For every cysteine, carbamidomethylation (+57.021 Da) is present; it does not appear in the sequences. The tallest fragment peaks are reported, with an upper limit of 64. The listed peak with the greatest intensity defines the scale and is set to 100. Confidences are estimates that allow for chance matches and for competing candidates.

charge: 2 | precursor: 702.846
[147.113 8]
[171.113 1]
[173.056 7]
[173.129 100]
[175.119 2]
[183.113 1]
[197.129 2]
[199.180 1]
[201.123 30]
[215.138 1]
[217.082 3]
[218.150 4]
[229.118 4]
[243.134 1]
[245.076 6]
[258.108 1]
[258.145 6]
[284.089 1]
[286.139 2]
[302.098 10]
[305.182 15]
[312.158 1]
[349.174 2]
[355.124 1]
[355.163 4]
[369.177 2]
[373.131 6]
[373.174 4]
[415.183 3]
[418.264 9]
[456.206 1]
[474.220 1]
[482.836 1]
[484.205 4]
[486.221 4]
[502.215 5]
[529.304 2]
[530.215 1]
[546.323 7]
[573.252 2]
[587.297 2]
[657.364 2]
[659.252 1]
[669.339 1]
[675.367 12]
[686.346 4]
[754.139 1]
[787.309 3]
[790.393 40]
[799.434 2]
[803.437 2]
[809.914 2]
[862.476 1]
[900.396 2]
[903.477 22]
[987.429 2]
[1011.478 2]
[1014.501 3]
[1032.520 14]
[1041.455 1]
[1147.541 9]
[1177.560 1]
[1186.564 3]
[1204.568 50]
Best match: SLGDEIDEQLSAK
P(correct): 99%
Modified residues: none
Molecular formula: C58H97N15O25
Calculated mass: 1403.6780 Da
Share of listed intensity explained: 89%
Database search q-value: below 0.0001
Protein match: Peptidase C1A papain C-terminal domain-containing protein (B9G79_03160, A0A1Z3ND64)
Location: 301-313
Taxon: Bdellovibrio bacteriovorus
Neutral mass: 1403.677 Da
Order not fixed by the main ion series: S1-L2
Matched peaks:
m/z 173.13: a2
m/z 1204.57: y11
m/z 790.39: y7
m/z 201.12: b2
m/z 903.48: y8
m/z 305.18: y3
m/z 1032.52: y9
m/z 675.37: y6
m/z 302.10: int. GDE
m/z 1147.54: y10
m/z 418.26: y4
m/z 147.11: y1
m/z 546.32: y5
m/z 173.06: int. GD
m/z 245.08: int. DE
m/z 258.15: b3
m/z 502.22: b5
m/z 218.15: y2
m/z 486.22: int. IDEQ
m/z 373.17: b4
m/z 484.21: b5-H2O
m/z 229.12: int. ID
m/z 355.16: b4-H2O
m/z 415.18: int. LGDE
m/z 1186.56: y11-H2O
m/z 217.08: int. DE-CO
m/z 1014.50: y9-H2O
m/z 286.14: int. LGD
m/z 987.43: b9
m/z 258.11: int. EQ
m/z 171.11: int. LG
m/z 243.13: int. EI
m/z 284.09: int. GDE-H2O
m/z 215.14: int. EI-CO
m/z 183.11: b2-H2O
m/z 474.22: a5

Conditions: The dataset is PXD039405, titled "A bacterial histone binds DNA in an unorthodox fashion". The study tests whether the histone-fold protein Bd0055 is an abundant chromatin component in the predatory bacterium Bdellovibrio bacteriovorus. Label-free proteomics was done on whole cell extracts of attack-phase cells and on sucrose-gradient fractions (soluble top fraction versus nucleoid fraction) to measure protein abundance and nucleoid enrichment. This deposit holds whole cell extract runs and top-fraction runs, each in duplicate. Sample conditions: organism: Bdellovibrio bacteriovorus; material: cells; extract: whole cell extract; method: Q Exactive, HCD, 120 min gradient. The proteins had been digested by trypsin. Ions fragmented via HCD.